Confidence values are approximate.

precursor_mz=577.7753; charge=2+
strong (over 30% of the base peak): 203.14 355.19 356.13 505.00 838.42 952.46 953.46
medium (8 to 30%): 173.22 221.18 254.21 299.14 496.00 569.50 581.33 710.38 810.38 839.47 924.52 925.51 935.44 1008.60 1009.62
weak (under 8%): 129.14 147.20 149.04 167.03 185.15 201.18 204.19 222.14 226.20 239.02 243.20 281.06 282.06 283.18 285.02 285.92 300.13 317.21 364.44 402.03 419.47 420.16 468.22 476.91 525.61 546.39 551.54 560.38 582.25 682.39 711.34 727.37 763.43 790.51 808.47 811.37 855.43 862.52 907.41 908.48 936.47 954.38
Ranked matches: {"RPTPEEQNPS": "99%"}
Modified residues: none; Chemical formula: C47H75N15O19; Calculated mass: 1153.5364 Da; Precursor mass error: -0.3 ppm; Cleavages seen: 6 of 9; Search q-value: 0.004; Species: Mus musculus; Measured neutral mass: 1153.536 Da
Assignments: a1 = 129.14 | y2-H2O = 185.15 | y2 = 203.14 | a2 = 226.20 | b2 = 254.21 | y3-H2O = 299.14 | y3 = 317.21 | b3 = 355.19 | b5 = 581.33 | b5 13C = 582.25 | a6 = 682.39 | b6 = 710.38 | b6 13C = 711.34 | a7 = 810.38 | b7 = 838.42 | b7 13C = 839.47 | a8 = 924.52 | b8-NH3 = 935.44 | b8-NH3 13C = 936.47 | b8 = 952.46 | b8 13C = 953.46

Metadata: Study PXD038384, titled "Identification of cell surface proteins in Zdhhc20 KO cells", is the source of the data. The biological source of the sample is Mus musculus. Cell surface proteins biotinylated with Sulfo-NHS-SS-biotin and enriched, then digested; about 1 µg loaded on Evotips and separated on an Evosep One (15 cm column, 44 min) coupled to an Orbitrap Fusion Lumos, positive mode, with ion trap CID MS2. Digestion of the proteins employed trypsin. Spectra from Orbitrap Fusion Lumos, fragmentation method HCD. Low-resolution MS/MS; allow 0.5 m/z on fragment masses.